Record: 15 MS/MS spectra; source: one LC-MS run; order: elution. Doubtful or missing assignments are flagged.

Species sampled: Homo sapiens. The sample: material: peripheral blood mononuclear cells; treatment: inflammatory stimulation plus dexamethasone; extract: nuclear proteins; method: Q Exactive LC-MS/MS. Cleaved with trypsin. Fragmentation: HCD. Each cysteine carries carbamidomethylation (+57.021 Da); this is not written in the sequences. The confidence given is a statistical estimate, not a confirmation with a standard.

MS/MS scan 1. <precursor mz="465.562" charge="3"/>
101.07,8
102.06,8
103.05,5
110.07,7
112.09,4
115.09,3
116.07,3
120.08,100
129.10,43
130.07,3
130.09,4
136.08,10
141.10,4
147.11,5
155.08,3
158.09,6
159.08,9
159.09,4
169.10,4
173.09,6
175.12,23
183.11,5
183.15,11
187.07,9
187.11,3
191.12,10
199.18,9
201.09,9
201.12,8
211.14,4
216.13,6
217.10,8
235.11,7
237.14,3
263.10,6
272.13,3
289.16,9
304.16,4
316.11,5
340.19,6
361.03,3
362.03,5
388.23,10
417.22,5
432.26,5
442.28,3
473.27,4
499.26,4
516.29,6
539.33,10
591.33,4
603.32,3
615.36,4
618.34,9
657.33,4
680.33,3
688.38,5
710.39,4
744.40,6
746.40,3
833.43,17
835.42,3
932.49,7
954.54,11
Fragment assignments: 175.12 = y1, 304.16 = y2, 432.26 = y3, 618.34 = y4, 746.40 = y5, 833.43 = y6, 417.22 = y6^2+, 932.49 = y7, 263.10 = b2, 158.09 = y1-NH3, 235.11 = a2, 316.11 = DAE internal, 101.07 = immonium Q, 102.06 = immonium E, 112.09 = immonium R-NH3, 120.08 = immonium F, 159.09 = immonium W
Call: FDAEVSQWKER
ID confidence: 99%
Residues whose order the peaks leave open: F1-D2, A3-E4

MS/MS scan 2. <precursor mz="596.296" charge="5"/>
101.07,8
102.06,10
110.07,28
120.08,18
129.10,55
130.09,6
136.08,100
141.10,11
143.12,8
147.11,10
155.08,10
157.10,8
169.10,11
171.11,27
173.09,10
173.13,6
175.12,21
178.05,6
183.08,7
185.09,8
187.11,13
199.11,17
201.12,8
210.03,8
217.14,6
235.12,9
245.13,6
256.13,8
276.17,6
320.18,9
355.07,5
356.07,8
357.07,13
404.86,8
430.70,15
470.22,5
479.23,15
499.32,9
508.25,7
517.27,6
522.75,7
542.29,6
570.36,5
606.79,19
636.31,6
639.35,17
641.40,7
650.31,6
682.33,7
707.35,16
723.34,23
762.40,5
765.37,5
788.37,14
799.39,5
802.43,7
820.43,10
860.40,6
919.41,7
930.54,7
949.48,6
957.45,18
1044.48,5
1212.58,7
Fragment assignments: 175.12 = y1, 508.25 = y4, 636.31 = y5, 723.34 = y6, 860.40 = y7, 430.70 = y7^2+, 957.45 = y8, 479.23 = y8^2+, 1044.48 = y9, 522.75 = y9^2+, 1212.58 = y11, 606.79 = y11^2+, 404.86 = y11^3+, 650.31 = y12^2+, 470.22 = y8-H2O^2+, 183.08 = b2-H2O, 682.33 = b12-H2O^2+, 102.06 = a1, 173.09 = a2, 141.10 = PA-CO internal, 157.10 = PS-CO internal, 169.10 = PA internal, 171.11 = PT-CO internal, 173.13 = SL-CO internal, 185.09 = PS internal, 199.11 = PT internal, 201.12 = SL internal, 235.12 = PH internal, 256.13 = SPA internal, 101.07 = immonium Q, 110.07 = immonium H, 120.08 = immonium F, 136.08 = immonium Y
Call: EAYPTPTKDLHQPSLSPASPHSQGFER
ID confidence: 90%
Protein: Oxysterol-binding protein-related protein 8 (OSBPL8, Q9BZF1)
Residues whose order the peaks leave open: E1-L15, P17-A18, G24-E26

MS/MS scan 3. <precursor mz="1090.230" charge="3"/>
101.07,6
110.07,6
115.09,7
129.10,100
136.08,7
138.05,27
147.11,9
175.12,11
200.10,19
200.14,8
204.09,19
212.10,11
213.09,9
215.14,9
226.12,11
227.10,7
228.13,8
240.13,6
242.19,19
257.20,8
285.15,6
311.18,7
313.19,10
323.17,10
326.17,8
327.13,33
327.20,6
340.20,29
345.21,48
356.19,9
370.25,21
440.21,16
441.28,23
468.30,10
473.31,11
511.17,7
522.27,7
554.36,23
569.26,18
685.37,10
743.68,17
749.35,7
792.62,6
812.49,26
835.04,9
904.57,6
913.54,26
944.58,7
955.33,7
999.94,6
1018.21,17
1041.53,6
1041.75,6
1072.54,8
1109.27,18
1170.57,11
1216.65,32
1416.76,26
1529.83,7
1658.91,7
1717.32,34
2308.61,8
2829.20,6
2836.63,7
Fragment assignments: 147.11 = y1, 345.21 = y3, 473.31 = y4, 812.49 = y7, 913.54 = y8, 1216.65 = y11, 1416.76 = y13, 1529.83 = y14, 1658.91 = y15, 242.19 = b2, 370.25 = b3, 441.28 = b4, 554.36 = b5, 1170.57 = b11, 129.10 = y1-H2O, 327.20 = y3-H2O, 313.19 = QAI internal, 327.13 = PDN internal, 340.20 = PNK internal, 440.21 = PDNI internal, 569.26 = PDNIE internal, 101.07 = immonium Q
Call: LKQAIEEEGGDPDNIELTVSTDTPNKKPTK with an M+1 precursor
ID confidence: 85%
Other contenders: something else (confidence 15%)
Protein: SAFB-like transcription modulator (SLTM, Q9NWH9)
Residues whose order the peaks leave open: L1-K2, E6-D11, P12-I15, T18-V19, S20-D22, P24-K26, P28-T29

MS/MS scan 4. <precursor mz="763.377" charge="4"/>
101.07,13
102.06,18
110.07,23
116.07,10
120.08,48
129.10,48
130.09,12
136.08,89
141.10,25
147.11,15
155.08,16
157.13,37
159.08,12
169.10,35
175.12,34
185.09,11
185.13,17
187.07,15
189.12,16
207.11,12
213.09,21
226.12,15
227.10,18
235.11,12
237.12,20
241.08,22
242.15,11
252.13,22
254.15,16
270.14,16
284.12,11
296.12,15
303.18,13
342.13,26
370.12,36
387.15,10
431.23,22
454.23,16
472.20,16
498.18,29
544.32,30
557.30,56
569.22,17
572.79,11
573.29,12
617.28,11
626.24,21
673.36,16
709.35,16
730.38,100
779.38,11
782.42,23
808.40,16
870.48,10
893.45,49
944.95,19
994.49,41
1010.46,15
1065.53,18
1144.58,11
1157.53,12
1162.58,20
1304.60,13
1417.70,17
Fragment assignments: 175.12 = y1, 303.18 = y2, 431.23 = y3, 544.32 = y4, 673.36 = y5, 730.38 = y6, 893.45 = y7, 994.49 = y8, 1065.53 = y9, 1162.58 = y10, 185.13 = b2, 782.42 = b8, 1417.70 = b14, 709.35 = b14^2+, 944.95 = b19^2+, 1144.58 = y10-H2O, 572.79 = y10-H2O^2+, 808.40 = y15-H2O^2+, 254.15 = b3-H2O, 157.13 = a2, 141.10 = AP-CO internal, 159.08 = SA internal, 169.10 = AP internal, 185.09 = PS internal, 187.07 = AD internal, 207.11 = AY-CO internal, 213.09 = DP internal, 227.10 = EP internal, 235.11 = AY internal, 242.15 = LQ internal, 252.13 = PAT-H2O internal, 270.14 = PAT internal, 284.12 = GEP internal, 387.15 = SDPS internal, 472.20 = PSTGE internal, 101.07 = immonium Q, 102.06 = immonium E, 136.08 = immonium Y, 573.29 = y10-H2O^2+ 13C
Call: ALSAPRADAKAYSDPSTGEPATYGELQQR
ID confidence: 90%
Protein: Plectin (PLEC, Q15149)
Residues whose order the peaks leave open: A1-L2, S3-D8, A9-D14, P15-E19

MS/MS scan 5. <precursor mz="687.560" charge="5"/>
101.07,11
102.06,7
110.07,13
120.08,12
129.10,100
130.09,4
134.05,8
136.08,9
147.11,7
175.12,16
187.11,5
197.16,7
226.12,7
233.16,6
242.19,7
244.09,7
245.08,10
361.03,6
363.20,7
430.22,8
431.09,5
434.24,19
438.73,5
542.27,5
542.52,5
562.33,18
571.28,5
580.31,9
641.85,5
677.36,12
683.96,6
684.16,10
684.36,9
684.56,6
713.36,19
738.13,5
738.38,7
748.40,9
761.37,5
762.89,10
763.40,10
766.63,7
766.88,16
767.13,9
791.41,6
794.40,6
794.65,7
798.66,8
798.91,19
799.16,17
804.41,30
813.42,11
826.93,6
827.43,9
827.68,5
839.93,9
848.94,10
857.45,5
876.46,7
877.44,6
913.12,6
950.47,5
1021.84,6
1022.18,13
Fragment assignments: 175.12 = y1, 363.20 = y3, 434.24 = y4, 562.33 = y5, 677.36 = y6, 748.40 = y7, 876.46 = y8, 438.73 = y8^2+, 761.37 = y19^3+, 913.12 = y23^3+, 1022.18 = y26^3+, 242.19 = b2, 430.22 = y8-NH3^2+, 683.96 = parent-H2O^5+, 684.16 = parent-NH3^5+, 101.07 = immonium Q, 102.06 = immonium E, 136.08 = immonium Y, 684.36 = parent-NH3^5+ 13C, 684.56 = parent-NH3^5+ 13C2
Call: KLKDVLLQVDDERRN[Deamidated]AEQYKDQADKASTR
ID confidence: 35%
Other contenders: KLKDVLLQVDDERRNAEQ[Deamidated]YKDQADKASTR (confidence 25%); KLKDVLLQ[Deamidated]VDDERRNAEQYKDQADKASTR (confidence 20%); KLKDVLLQVDDERRNAEQYKDQADKASTR with an M+1 precursor (confidence 5%); something else (confidence 15%)
Protein: Myosin-9 (MYH9, P35579)

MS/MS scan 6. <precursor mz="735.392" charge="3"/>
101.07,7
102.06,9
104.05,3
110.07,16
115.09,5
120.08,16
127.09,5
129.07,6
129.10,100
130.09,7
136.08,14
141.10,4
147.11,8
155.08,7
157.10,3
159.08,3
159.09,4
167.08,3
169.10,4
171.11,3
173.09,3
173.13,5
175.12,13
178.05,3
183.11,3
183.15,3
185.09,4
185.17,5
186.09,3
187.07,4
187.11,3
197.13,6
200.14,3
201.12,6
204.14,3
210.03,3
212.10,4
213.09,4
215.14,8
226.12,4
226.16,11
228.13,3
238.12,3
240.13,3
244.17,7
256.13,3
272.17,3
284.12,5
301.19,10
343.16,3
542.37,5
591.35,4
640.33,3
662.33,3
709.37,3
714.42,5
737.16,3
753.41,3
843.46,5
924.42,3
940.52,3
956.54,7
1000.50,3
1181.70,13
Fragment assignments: 147.11 = y1, 244.17 = y2, 301.19 = y3, 542.37 = y5, 714.42 = y7, 843.46 = y8, 956.54 = y9, 1181.70 = y11, 591.35 = y11^2+, 924.42 = b8, 129.10 = y1-H2O, 130.09 = y1-NH3, 226.16 = y2-H2O, 640.33 = PKLEGD internal, 102.06 = immonium E, 104.05 = immonium M, 136.08 = immonium Y
Call: VKGEYDMTVPKLEGDLKGPK
ID confidence: 90%
Protein: Neuroblast differentiation-associated protein AHNAK (AHNAK, Q09666)
Residues whose order the peaks leave open: V1-T8, P10-K11, G14-D15, L16-K17

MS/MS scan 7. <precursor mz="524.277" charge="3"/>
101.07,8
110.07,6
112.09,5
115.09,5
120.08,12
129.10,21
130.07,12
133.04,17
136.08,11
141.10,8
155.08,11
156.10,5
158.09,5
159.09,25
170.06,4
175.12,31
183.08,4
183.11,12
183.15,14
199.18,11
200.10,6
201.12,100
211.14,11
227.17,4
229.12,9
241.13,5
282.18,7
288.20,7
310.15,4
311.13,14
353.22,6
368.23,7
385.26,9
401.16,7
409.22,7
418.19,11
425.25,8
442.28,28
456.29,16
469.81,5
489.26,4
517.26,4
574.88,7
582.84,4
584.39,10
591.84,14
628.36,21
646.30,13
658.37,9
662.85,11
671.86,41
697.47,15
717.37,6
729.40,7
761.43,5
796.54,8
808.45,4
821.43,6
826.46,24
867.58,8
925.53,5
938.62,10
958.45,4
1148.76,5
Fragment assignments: 175.12 = y1, 288.20 = y2, 385.26 = y3, 442.28 = y4, 628.36 = y5, 729.40 = y6, 826.46 = y7, 925.53 = y8, 591.84 = y10^2+, 671.86 = y11^2+, 229.12 = b2, 646.30 = b5, 158.09 = y1-NH3, 368.23 = y3-NH3, 425.25 = y4-NH3, 808.45 = y7-H2O, 582.84 = y10-H2O^2+, 662.85 = y11-H2O^2+, 201.12 = a2, 155.08 = GP internal, 183.15 = PL-CO internal, 211.14 = PL internal, 418.19 = CTR internal, 517.26 = CTRV internal, 112.09 = immonium R-NH3, 133.04 = immonium C(cam), 159.09 = immonium W
Call: DLCTRVPTWGPLR
ID confidence: 99%
Protein: Interleukin enhancer-binding factor 3 (ILF3, Q12906)
Residues whose order the peaks leave open: D1-L2, T4-R5

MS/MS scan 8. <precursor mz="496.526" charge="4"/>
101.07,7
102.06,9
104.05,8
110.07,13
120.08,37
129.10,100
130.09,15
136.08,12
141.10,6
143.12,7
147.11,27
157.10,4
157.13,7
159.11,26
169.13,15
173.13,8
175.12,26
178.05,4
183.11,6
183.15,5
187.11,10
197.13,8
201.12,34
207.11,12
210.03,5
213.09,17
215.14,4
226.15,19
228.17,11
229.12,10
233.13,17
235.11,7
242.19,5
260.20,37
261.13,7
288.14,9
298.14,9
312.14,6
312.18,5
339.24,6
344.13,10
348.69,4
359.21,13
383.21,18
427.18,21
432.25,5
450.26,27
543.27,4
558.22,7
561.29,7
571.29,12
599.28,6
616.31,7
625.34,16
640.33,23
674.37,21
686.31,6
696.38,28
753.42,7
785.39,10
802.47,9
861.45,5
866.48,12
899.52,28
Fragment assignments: 147.11 = y1, 260.20 = y2, 432.25 = y4, 674.37 = y6, 802.47 = y7, 899.52 = y8, 450.26 = y8^2+, 228.17 = b2, 359.21 = b3, 571.29 = b5, 785.39 = b7, 129.10 = y1-H2O, 130.09 = y1-NH3, 242.19 = y2-H2O, 339.24 = PKI internal, 344.13 = MPD internal, 427.18 = PDVD internal, 640.33 = PKIEGD internal, 102.06 = immonium E, 104.05 = immonium M
Call: VKMPDVDISVPKIEGDLK
ID confidence: 99%
Protein: Neuroblast differentiation-associated protein AHNAK (AHNAK, Q09666)
Residues whose order the peaks leave open: V1-K2, P4-D5, V6-D7, I8-V10, I13-E14, G15-D16
Probably co-isolated: M[Oxidation]LSFQGLAELAHR, charge 3, m/z 496.93; its peaks: 175.12 = y1, 261.13 = b2, 312.18 = y2, 383.21 = y3, 625.34 = y5, 696.38 = y6, 866.48 = y8

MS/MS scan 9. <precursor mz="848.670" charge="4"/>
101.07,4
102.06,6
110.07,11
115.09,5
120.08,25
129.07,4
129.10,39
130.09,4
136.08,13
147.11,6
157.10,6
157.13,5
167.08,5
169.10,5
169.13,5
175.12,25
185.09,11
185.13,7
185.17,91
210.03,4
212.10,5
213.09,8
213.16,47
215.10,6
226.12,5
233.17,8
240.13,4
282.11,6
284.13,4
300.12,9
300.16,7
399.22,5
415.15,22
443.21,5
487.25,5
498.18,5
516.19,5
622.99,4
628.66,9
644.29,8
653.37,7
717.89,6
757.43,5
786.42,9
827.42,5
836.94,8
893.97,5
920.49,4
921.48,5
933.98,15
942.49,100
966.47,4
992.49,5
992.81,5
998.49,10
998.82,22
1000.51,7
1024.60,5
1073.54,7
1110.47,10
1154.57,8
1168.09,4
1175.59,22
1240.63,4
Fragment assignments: 175.12 = y1, 653.37 = y10^2+, 717.89 = y11^2+, 786.42 = y12^2+, 836.94 = y13^2+, 893.97 = y14^2+, 942.49 = y15^2+, 628.66 = y15^3+, 1073.54 = y17^2+, 1175.59 = y19^2+, 998.49 = y25^3+, 213.16 = b2, 399.22 = b4, 933.98 = y15-NH3^2+, 185.17 = a2, 157.10 = PS-CO internal, 157.13 = LA-CO internal, 167.08 = PS-H2O internal, 185.09 = PS internal, 185.13 = LA internal, 212.10 = PN internal, 213.09 = DP internal, 282.11 = DPS-H2O internal, 284.13 = ADP internal, 300.12 = DPS internal, 300.16 = LAD internal, 415.15 = DPSD internal, 644.29 = PSDDTK internal, 101.07 = immonium Q, 102.06 = immonium E, 110.07 = immonium H, 120.08 = immonium F, 136.08 = immonium Y, 998.82 = y25^3+ 13C
Call: VLADPSDDTKGFFDPNTHENLTYRQLLER
ID confidence: 90%
Protein: Plectin (PLEC, Q15149)
Residues whose order the peaks leave open: V1-L2, A3-D4, P5-K10, G11-F12, F13-D14, N20-E28

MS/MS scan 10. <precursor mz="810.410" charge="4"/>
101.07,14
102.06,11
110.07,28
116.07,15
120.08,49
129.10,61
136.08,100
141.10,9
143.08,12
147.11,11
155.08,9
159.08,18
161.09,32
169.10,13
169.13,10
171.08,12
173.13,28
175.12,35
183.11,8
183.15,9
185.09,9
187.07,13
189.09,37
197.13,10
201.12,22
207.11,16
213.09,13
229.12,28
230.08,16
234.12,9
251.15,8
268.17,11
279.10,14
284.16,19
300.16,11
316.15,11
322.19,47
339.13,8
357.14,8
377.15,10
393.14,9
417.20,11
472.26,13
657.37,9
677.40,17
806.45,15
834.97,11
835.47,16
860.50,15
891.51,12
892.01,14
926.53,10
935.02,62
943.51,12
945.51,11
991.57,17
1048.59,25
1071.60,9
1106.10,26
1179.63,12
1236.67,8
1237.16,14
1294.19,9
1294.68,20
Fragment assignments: 175.12 = y1, 322.19 = y2, 677.40 = y5, 806.45 = y6, 943.51 = y7, 472.26 = y7^2+, 1071.60 = y8, 657.37 = y10^2+, 834.97 = y13^2+, 891.51 = y14^2+, 935.02 = y15^2+, 991.57 = y16^2+, 1048.59 = y17^2+, 1106.10 = y18^2+, 1179.63 = y19^2+, 1236.67 = y20^2+, 1294.19 = y21^2+, 189.09 = b2, 417.20 = b4, 926.53 = y15-NH3^2+, 171.08 = b2-H2O, 284.16 = b3-H2O, 161.09 = a2, 159.08 = DA-CO internal, 173.13 = SI-CO internal, 183.11 = SI-H2O internal, 187.07 = DA internal, 201.12 = SI internal, 229.12 = ID internal, 230.08 = DN internal, 279.10 = YD internal, 300.16 = IDA internal, 316.15 = SID internal, 377.15 = DNF internal, 393.14 = YDN internal, 101.07 = immonium Q, 102.06 = immonium E, 110.07 = immonium H, 120.08 = immonium F, 136.08 = immonium Y, 835.47 = y13^2+ 13C, 892.01 = y14^2+ 13C
Call: TSIDAYDNFDNISLAQRLEKHELIEFR with an M+1 precursor
ID confidence: 85%
Other contenders: TSIDAYDN[Deamidated]FDNISLAQRLEKHELIEFR (confidence 5%)
Deamidation and a 13C precursor both add about 1 Da.
Protein: Clathrin heavy chain 1 (CLTC, Q00610)
Residues whose order the peaks leave open: T1-S2, I3-D4, A5-Y6, A15-R17, L18-E19, L23-E25

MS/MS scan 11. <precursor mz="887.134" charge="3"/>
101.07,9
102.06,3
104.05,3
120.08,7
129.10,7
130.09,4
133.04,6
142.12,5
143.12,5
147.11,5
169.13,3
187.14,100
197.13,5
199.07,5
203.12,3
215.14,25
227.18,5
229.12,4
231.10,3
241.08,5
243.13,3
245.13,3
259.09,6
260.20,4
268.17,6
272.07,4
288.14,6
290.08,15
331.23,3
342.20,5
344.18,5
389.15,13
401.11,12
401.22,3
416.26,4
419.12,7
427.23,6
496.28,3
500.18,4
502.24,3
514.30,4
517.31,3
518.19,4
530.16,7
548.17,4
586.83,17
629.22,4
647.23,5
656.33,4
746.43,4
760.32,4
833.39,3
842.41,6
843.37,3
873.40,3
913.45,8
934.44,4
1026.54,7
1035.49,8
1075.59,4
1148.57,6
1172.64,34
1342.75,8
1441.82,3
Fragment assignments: 147.11 = y1, 260.20 = y2, 331.23 = y3, 517.31 = y4, 1075.59 = y10, 1172.64 = y11, 586.83 = y11^2+, 1342.75 = y13, 1441.82 = y14, 215.14 = b2, 344.18 = b3, 129.10 = y1-H2O, 130.09 = y1-NH3, 197.13 = b2-H2O, 187.14 = a2, 227.18 = IL internal, 229.12 = EV internal, 231.10 = EE-CO internal, 241.08 = EE-H2O internal, 243.13 = IE internal, 245.13 = LM internal, 259.09 = EE internal, 268.17 = GLP internal, 272.07 = EC-H2O internal, 288.14 = MVG internal, 290.08 = EC internal, 342.20 = EVI internal, 389.15 = CEV internal, 401.11 = EEC-H2O internal, 401.22 = LMVG internal, 419.12 = EEC internal, 427.23 = PGSGK internal, 502.24 = CEVI internal, 518.19 = ECEV internal, 548.17 = EECE internal, 101.07 = immonium Q, 102.06 = immonium E, 104.05 = immonium M, 133.04 = immonium C(cam)
Call: TIEECEVILMVGLPGSGKTQWALK
ID confidence: 90%
Protein: Heterogeneous nuclear ribonucleoprotein U-like protein 2 (HNRNPUL2, Q1KMD3)
Residues whose order the peaks leave open: T1-I2, E4-M10, G12-L13, G15-Q20

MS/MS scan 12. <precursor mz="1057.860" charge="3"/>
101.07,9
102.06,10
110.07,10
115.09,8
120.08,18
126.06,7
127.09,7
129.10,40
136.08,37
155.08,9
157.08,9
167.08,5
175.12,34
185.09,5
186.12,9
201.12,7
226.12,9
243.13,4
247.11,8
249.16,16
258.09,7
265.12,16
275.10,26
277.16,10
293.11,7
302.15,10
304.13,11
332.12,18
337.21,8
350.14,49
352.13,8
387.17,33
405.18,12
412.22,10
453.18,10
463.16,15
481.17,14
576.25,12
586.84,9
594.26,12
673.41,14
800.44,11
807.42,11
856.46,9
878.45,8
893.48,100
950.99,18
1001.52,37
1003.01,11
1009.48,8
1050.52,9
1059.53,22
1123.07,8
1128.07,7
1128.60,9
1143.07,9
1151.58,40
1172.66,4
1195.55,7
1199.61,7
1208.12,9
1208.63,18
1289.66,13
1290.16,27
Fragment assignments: 175.12 = y1, 673.41 = y6, 337.21 = y6^2+, 1172.66 = y11, 586.84 = y11^2+, 800.44 = y15^2+, 893.48 = y17^2+, 950.99 = y18^2+, 1001.52 = y19^2+, 1123.07 = y21^2+, 1151.58 = y22^2+, 1208.12 = y23^2+, 1289.66 = y24^2+, 293.11 = b2, 350.14 = b3, 481.17 = b4, 594.26 = b5, 856.46 = y8-NH3, 1050.52 = y20-NH3^2+, 1143.07 = y22-NH3^2+, 1199.61 = y23-NH3^2+, 275.10 = b2-H2O, 332.12 = b3-H2O, 463.16 = b4-H2O, 576.25 = b5-H2O, 102.06 = a1, 265.12 = a2, 453.18 = a4, 186.12 = GK internal, 201.12 = SL internal, 249.16 = IY-CO internal, 277.16 = IY internal, 302.15 = GMI internal, 352.13 = YGM internal, 136.08 = immonium Y, 1208.63 = y23^2+ 13C, 1290.16 = y24^2+ 13C
Call: EYGMIYLGKDTN[Deamidated]GENIAESLVAEGLATRR
ID confidence: 99%
Protein: Staphylococcal nuclease domain-containing protein 1 (SND1, Q7KZF4)
Residues whose order the peaks leave open: E1-Y2, K9-D10, G13-E14, N15-E18, S19-E23, G24-R28

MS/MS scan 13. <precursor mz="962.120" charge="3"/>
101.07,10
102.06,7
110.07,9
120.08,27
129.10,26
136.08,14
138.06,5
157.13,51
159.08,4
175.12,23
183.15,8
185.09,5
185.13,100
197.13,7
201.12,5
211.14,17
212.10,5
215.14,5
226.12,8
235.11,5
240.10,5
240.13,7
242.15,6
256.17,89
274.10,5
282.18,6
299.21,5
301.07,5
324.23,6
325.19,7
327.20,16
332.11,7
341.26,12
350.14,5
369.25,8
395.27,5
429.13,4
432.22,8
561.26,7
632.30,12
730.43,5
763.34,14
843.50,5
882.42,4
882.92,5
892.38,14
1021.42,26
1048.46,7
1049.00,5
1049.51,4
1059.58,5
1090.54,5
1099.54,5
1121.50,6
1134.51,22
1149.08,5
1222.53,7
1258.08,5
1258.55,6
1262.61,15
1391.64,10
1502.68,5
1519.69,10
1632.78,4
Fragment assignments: 175.12 = y1, 432.22 = y3, 561.26 = y4, 632.30 = y5, 763.34 = y6, 892.38 = y7, 1021.42 = y8, 1134.51 = y9, 1262.61 = y10, 1391.64 = y11, 1519.69 = y12, 1632.78 = y13, 882.42 = y14^2+, 1121.50 = y18^2+, 1222.53 = y20^2+, 185.13 = b2, 256.17 = b3, 369.25 = b4, 1502.68 = y12-NH3, 157.13 = a2, 341.26 = a4, 159.08 = AS internal, 235.11 = FS internal, 242.15 = LQ internal, 274.10 = ASD internal, 327.20 = AALA internal, 332.11 = SED internal, 350.14 = SDF internal, 101.07 = immonium Q, 102.06 = immonium E, 120.08 = immonium F, 882.92 = y14^2+ 13C
Call: LAALASDFSEDMLQEKIEEMAEQER with an M+1 precursor
ID confidence: 90%
Protein: Nuclear pore complex protein Nup133 (NUP133, Q8WUM0)
Residues whose order the peaks leave open: L1-A2, S6-D7, F8-D11, Q23-E24

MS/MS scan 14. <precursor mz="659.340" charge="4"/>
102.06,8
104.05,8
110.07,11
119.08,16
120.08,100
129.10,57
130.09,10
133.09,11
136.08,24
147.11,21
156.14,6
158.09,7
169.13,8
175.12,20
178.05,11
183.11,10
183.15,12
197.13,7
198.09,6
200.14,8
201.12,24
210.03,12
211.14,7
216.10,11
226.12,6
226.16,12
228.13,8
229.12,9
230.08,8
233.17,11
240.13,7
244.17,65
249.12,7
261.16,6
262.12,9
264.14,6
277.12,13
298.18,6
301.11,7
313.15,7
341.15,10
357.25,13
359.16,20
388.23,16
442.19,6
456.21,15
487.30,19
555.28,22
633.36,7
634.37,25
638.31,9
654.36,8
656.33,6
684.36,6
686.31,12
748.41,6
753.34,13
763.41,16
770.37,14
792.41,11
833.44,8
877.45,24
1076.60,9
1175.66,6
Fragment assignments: 147.11 = y1, 244.17 = y2, 357.25 = y3, 1076.60 = y9, 1175.66 = y10, 359.16 = b3, 456.21 = b4, 555.28 = b5, 656.33 = b6, 770.37 = b7, 129.10 = y1-H2O, 130.09 = y1-NH3, 226.16 = y2-H2O, 226.12 = b2-H2O, 341.15 = b3-H2O, 638.31 = b6-H2O, 753.34 = b7-NH3, 169.13 = PV-CO internal, 183.11 = VT-H2O internal, 183.15 = IP-CO internal, 197.13 = PV internal, 198.09 = TN-H2O internal, 200.14 = NL-CO internal, 201.12 = VT internal, 211.14 = IP internal, 216.10 = TN internal, 228.13 = NL internal, 229.12 = EV internal, 230.08 = NN[Deamidated] internal, 249.12 = FE-CO internal, 277.12 = FE internal, 298.18 = PVT internal, 301.11 = NN[Deamidated]A internal, 102.06 = immonium E, 120.08 = immonium F, 136.08 = immonium Y
Call: KDDPVTNLNN[Deamidated]AFEVAEKYLDIPK
ID confidence: 45%
Other contenders: KDDPVTNLN[Deamidated]NAFEVAEKYLDIPK (confidence 40%); KDDPVTNLNNAFEVAEKYLDIPK with an M+1 precursor (confidence 15%)
Protein: Alpha-actinin-4 (ACTN4, O43707)

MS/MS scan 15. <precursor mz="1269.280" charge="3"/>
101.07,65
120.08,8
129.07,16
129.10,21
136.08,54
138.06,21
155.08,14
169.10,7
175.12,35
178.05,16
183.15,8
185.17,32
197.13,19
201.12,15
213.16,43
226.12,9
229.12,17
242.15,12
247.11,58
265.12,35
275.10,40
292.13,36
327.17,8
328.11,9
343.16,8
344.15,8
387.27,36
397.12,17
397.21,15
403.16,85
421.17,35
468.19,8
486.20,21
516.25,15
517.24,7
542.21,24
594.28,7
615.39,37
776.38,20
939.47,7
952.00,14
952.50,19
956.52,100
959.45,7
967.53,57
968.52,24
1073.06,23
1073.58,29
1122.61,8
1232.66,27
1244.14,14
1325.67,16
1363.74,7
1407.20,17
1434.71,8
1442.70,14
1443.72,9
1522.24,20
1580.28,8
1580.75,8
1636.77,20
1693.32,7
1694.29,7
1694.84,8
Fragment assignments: 175.12 = y1, 387.27 = y3, 956.52 = y8, 1232.66 = y10, 1434.71 = y12, 952.00 = y16^2+, 1073.06 = y18^2+, 1244.14 = y21^2+, 1325.67 = y22^2+, 1407.20 = y23^2+, 1636.77 = y28^2+, 1693.32 = y29^2+, 421.17 = b3, 275.10 = b2-H2O, 403.16 = b3-H2O, 516.25 = b4-H2O, 265.12 = a2, 185.17 = VL-CO internal, 201.12 = LN[Deamidated]-CO internal, 213.16 = VL internal, 229.12 = LN[Deamidated] internal, 242.15 = QL internal, 292.13 = YQ internal, 327.17 = PTQ internal, 343.16 = LND internal, 344.15 = LN[Deamidated]D internal, 101.07 = immonium Q, 136.08 = immonium Y, 952.50 = y16^2+ 13C
Call: EYQLN[Deamidated]DSAAYYLNDLERIAQSDYIPTQQDVLR
ID confidence: 90%
Protein: Guanine nucleotide-binding protein G(i) subunit alpha-2 (GNAI2, P04899)
Residues whose order the peaks leave open: E1-Q3, N5-A9, L12-D14, L15-E16, R17-Q20, S21-D22, Y23-I24, P25-D29, V30-L31